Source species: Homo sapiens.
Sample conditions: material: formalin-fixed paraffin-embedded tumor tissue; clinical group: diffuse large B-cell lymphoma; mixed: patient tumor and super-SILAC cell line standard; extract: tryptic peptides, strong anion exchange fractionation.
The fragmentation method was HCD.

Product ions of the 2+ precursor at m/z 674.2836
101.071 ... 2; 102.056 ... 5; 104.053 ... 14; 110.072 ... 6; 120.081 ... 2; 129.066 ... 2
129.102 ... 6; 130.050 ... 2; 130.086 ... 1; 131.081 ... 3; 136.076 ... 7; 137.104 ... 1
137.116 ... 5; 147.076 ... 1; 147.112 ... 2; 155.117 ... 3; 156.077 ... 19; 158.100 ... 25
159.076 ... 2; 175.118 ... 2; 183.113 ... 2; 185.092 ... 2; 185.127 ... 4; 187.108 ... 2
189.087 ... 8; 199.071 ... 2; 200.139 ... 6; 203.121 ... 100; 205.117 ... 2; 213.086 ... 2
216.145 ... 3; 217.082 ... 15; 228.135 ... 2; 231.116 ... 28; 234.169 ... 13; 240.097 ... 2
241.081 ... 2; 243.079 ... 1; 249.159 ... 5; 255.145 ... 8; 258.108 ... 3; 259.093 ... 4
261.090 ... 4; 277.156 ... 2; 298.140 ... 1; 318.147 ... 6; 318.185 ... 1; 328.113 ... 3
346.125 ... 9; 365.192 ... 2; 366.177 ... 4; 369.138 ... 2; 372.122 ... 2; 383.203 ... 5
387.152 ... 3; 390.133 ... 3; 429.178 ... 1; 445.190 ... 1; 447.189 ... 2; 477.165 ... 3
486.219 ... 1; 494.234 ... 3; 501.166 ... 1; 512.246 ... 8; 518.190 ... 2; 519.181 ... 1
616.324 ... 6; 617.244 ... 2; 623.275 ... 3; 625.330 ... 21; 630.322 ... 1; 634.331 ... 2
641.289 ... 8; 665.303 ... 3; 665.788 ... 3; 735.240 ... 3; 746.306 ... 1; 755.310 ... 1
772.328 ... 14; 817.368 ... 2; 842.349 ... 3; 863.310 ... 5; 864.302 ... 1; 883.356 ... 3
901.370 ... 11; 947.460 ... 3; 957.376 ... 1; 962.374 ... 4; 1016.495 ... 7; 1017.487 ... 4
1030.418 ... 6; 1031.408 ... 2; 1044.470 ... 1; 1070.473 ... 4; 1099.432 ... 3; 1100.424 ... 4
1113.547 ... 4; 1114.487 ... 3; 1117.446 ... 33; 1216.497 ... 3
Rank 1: MVSEEMEEQVH
Certainty: 0.99
Formula: C54H86N14O22S2 | Monoisotopic mass: 1346.5483 Da | Matched intensity: 66% | Bond coverage: 9 of 10 | Precursor neutral mass: 1346.553 Da | Residues whose order the peaks leave open: M1-V2
Explained peaks: 203.121 [a2+] | 1117.446 [y9+] | 231.116 [b2+] | 156.077 [y1+] | 217.082 [int SE] | 104.053 [imm M] | 772.328 [y6+] | 901.370 [y7+] | 346.125 [int SEE] | 641.289 [y5+] | 512.246 [y4+] | 189.087 [int SE-CO] | 255.145 [y2+] | 110.072 [imm H] | 318.147 [b3+] | 200.139 [int QV-CO] | 1030.418 [y8+] | 383.203 [y3+] | 102.056 [imm E] | 259.093 [int EE] | 261.090 [int EM] | 1100.424 [y9-NH3+] | 366.177 [y3-NH3+] | 883.356 [y7-H2O+] | 494.234 [y4-H2O+] | 477.165 [int SEEM] | 258.108 [int EQ] | 387.152 [int EEQ] | 1099.432 [y9-H2O+] | 623.275 [y5-H2O+] | 390.133 [int EEM] | 328.113 [int SEE-H2O] | 199.071 [int SE-H2O] | 365.192 [y3-H2O+] | 518.190 [int MEEQ] | 187.108 [int VS] | 101.071 [imm Q] | 447.189 [b4+] | 241.081 [int EE-H2O] | 369.138 [int EEQ-H2O] | 372.122 [int EEM-H2O] | 228.135 [int QV] | 240.097 [int EQ-H2O] | 243.079 [int EM-H2O] | 486.219 [int EEQV] | 429.178 [b4-H2O+] | 445.190 [int VSEE]